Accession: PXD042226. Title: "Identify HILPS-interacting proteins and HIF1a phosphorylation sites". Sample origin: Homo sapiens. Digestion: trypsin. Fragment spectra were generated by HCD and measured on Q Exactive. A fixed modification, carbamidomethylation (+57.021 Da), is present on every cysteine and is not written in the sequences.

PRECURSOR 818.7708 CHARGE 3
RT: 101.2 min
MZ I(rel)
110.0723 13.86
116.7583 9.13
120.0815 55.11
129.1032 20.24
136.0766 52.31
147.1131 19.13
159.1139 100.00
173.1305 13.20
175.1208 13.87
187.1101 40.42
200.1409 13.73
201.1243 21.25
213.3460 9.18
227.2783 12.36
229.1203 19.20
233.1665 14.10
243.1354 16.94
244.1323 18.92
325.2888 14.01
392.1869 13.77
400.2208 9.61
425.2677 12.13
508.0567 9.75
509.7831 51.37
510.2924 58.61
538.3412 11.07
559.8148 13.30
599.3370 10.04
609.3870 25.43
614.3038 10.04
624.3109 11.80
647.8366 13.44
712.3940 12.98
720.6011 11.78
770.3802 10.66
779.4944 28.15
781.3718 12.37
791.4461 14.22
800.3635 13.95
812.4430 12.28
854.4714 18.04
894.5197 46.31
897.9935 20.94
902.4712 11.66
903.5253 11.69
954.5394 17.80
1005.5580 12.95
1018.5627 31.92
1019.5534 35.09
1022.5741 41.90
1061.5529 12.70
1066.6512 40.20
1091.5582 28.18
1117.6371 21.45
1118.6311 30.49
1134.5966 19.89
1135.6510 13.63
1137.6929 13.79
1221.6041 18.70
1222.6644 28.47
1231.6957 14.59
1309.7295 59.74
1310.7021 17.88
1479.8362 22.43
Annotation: 175.1208 -> y1 +R | 425.2677 -> y3 +HI | 538.3412 -> y4 +L | 609.3870 -> y5 +A | 779.4944 -> y7 +GL | 894.5197 -> y8 +D | 1022.5741 -> y9 +Q | 1135.6510 -> y10 +L | 1309.7295 -> y12 +SS | 1479.8362 -> y14 +GI | 854.4714 -> y16^2 +DL | 897.9935 -> y17^2 +S | 954.5394 -> y18^2 +L | 1134.5966 -> y22^2 | 187.1101 -> b2 +SV | 244.1323 -> b3 +G | 1005.5580 -> y9-17 | 1117.6371 -> y10-18 | 1118.6311 -> y10-17 | 559.8148 -> y10-17^2 | 159.1139 -> a2 | 173.1305 -> int. LS-28 | 201.1243 -> int. LS | 229.1203 -> int. DL | 110.0723 -> Imm-H
Call: SVGSDTLSDLGISSLQDGLALHIR
ID confidence: 99%
Other candidates: none found
PTMs: none
Theoretical neutral mass: 2453.2762 Da
Precursor mass error: +5.9 ppm
Intensity explained: 46%
Cleavages seen: 15 of 23
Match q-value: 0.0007
Protein: Acetyl-CoA carboxylase 1 (ACACA, Q13085)
Measured neutral mass: 2453.291 Da
Specificity: one end was not made by the enzyme